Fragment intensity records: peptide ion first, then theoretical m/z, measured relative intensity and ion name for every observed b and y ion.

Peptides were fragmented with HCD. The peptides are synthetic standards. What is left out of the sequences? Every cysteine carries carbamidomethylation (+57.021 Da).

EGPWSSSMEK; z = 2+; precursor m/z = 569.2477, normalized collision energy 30
> <147.113, 184> (y1)
> <187.071, 24> (b2)
> <276.155, 84> (y2)
> <407.196, 58> (y3)
> <476.216, 772> (y8(2+))
> <494.228, 102> (y4)
> <504.726, 51> (y9(2+))
> <581.260, 427> (y5)
> <668.292, 999> (y6)
> <854.371, 310> (y7)
> <951.424, 79> (y8)
> <1008.445, 46> (y9)

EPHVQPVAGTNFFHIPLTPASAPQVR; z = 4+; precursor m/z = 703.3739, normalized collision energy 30
> <175.119, 60> (y1)
> <250.153, 172> (y4(2+))
> <296.148, 12> (b5(2+))
> <344.674, 40> (b6(2+))
> <364.162, 56> (b3)
> <394.208, 17> (b7(2+))
> <402.246, 23> (y3)
> <413.233, 999> (y8(2+))
> <429.727, 13> (b8(2+))
> <463.230, 52> (b4)
> <463.756, 44> (y9(2+))
> <499.299, 873> (y4)
> <565.783, 18> (b11(2+))
> <570.336, 191> (y5)
> <591.289, 159> (b5)
> <639.317, 43> (b12(2+))
> <657.368, 932> (y6)
> <712.852, 13> (b13(2+))
> <728.405, 460> (y7)
> <781.381, 409> (b14(2+))
> <787.410, 56> (b7)
> <825.458, 732> (y8)
> <837.923, 551> (b15(2+))
> <858.447, 78> (b8)
> <886.449, 21> (b16(2+))
> <915.468, 23> (b9)
> <926.505, 42> (y9)
> <942.991, 175> (b17(2+))
> <993.515, 147> (b18(2+))
> <1012.539, 40> (y19(2+))
> <1130.559, 16> (b11)
> <1136.642, 61> (y11)
> <1424.696, 45> (b13)

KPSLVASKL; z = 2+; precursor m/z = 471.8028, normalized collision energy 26
> <132.102, 158> (y1)
> <226.155, 176> (b2)
> <260.197, 188> (y2)
> <347.229, 95> (y3)
> <406.255, 242> (b8(2+))
> <407.755, 359> (y8(2+))
> <418.266, 136> (y4)
> <426.271, 87> (b4)
> <517.334, 118> (y5)
> <525.340, 173> (b5)
> <596.377, 358> (b6)
> <630.419, 48> (y6)
> <683.409, 999> (b7)
> <717.451, 279> (y7)
> <811.504, 203> (b8)
> <814.503, 944> (y8)

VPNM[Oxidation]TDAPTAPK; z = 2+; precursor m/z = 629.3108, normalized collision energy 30
> <147.113, 97> (y1)
> <197.128, 98> (b2)
> <244.166, 568> (y2)
> <311.171, 44> (b3)
> <315.203, 46> (y3)
> <458.207, 45> (b4)
> <513.303, 105> (y5)
> <531.250, 72> (y10(2+))
> <579.777, 999> (y11(2+))
> <584.340, 94> (y6)
> <699.367, 79> (y7)
> <745.319, 97> (b7)
> <800.415, 116> (y8)
> <947.450, 81> (y9)
> <1014.456, 90> (b10)
> <1061.493, 116> (y10)

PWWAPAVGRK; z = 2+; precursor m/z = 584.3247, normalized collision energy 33
> <147.113, 33> (y1)
> <284.139, 999> (b2)
> <314.200, 45> (y6(2+))
> <349.719, 11> (y7(2+))
> <360.235, 37> (y3)
> <442.759, 21> (y8(2+))
> <470.219, 291> (b3)
> <511.272, 9> (b9(2+))
> <530.341, 43> (y5)
> <535.798, 83> (y9(2+))
> <541.256, 156> (b4)
> <627.394, 955> (y6)
> <638.309, 3> (b5)
> <698.431, 560> (y7)
> <808.414, 5> (b7)
> <884.510, 936> (y8)
> <1021.537, 4> (b9)
> <1070.589, 103> (y9)

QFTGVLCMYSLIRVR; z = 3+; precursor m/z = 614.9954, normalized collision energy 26
> <175.119, 37> (y1)
> <274.187, 17> (y2)
> <276.134, 68> (b2)
> <372.248, 20> (y6(2+))
> <377.182, 24> (b3)
> <453.780, 16> (y7(2+))
> <519.300, 58> (y8(2+))
> <599.315, 367> (y9(2+))
> <655.857, 999> (y10(2+))
> <705.391, 136> (y11(2+))
> <733.902, 469> (y12(2+))
> <784.426, 630> (y13(2+))
> <857.960, 78> (y14(2+))

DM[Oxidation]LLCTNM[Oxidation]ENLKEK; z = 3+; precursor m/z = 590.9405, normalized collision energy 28
> <147.113, 104> (y1)
> <263.070, 810> (b2)
> <276.155, 116> (y2)
> <376.154, 383> (b3)
> <404.250, 75> (y3)
> <454.231, 35> (y7(2+))
> <489.238, 70> (b4)
> <511.253, 51> (y8(2+))
> <517.334, 33> (y4)
> <561.777, 147> (y9(2+))
> <631.377, 58> (y5)
> <641.792, 771> (y10(2+))
> <649.268, 13> (b5)
> <698.334, 882> (y11(2+))
> <754.876, 999> (y12(2+))
> <760.420, 75> (y6)
> <907.455, 48> (y7)
> <1021.498, 48> (y8)
> <1122.546, 77> (y9)
> <1282.577, 47> (y10)